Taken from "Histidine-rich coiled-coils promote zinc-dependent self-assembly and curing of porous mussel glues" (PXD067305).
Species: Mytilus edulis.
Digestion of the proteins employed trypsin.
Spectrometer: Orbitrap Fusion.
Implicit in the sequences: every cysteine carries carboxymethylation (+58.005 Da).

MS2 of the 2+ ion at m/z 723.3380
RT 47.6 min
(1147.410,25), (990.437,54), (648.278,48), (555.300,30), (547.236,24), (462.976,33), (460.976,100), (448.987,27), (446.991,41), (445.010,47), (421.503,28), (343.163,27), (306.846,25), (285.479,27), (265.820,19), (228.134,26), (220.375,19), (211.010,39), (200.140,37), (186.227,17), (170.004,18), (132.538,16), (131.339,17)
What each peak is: 200.140 a(2); 228.134 b(2); 343.163 b(3); 547.236 y(4); 648.278 y(5); 990.437 y(8)
Best hit: NIDINDITPNCR
Reliability: strong
Next best: none
Mods: only the fixed ones
Calculated monoisotopic mass: 1444.6616 Da
Explained intensity: 29%
Backbone bonds with an ion: 5 of 11
Protein: PSMC5 (MEDL_56152, A0A8S3UCN0)
Location: 45-56
Species: Mytilus edulis
Neutral mass: 1444.661 Da